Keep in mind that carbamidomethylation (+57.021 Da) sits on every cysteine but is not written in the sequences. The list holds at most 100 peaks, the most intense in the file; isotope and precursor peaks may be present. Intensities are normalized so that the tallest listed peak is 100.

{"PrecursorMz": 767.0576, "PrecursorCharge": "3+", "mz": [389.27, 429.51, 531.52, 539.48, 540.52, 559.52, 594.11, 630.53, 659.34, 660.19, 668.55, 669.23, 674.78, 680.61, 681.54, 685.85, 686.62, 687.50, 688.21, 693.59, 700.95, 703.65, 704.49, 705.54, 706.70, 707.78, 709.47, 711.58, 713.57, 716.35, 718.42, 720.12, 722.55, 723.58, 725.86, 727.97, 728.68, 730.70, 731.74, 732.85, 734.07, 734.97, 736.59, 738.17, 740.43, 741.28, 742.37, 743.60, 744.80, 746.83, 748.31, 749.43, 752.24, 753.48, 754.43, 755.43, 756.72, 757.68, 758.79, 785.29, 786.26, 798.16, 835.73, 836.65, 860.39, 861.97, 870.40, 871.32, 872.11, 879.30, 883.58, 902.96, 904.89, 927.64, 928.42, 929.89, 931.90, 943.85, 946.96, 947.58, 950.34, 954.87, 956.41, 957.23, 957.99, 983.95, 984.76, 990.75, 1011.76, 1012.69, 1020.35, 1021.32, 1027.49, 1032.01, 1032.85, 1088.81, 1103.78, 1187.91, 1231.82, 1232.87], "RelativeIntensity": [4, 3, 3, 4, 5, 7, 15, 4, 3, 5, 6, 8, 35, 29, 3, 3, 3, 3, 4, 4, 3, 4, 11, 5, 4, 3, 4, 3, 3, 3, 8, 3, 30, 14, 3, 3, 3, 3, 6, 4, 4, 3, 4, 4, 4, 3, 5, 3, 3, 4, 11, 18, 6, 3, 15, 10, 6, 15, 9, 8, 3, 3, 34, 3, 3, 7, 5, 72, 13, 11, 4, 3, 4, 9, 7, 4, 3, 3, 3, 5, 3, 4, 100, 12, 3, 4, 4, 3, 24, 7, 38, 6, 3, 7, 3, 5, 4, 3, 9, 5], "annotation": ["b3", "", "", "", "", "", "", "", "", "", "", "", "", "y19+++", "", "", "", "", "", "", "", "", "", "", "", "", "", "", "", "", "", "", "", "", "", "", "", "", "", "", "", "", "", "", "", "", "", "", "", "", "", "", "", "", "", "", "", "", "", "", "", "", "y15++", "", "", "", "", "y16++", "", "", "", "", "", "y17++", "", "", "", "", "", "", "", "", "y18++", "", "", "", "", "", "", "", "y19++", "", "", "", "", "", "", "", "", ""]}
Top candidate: FLQGLATNDVLQLEADEHSAK (0.90)
Mass error: +0.8 ppm
Bond coverage: 5 of 20
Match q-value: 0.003
Observed mass: 2298.151 Da
Residues whose order the peaks leave open: F1-L2, T7-K21

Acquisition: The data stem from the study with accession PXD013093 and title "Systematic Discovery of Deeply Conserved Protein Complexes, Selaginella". Sample: Selaginella moellendorffii. Conditions of this sample: run type: fraction series; material: green tissue; extract: native protein extract, size exclusion chromatography; fraction: SEC fraction 30. Digestion protease: trypsin. The mass spectrometer was Orbitrap Fusion Lumos. Fragment tolerance: 0.5 m/z.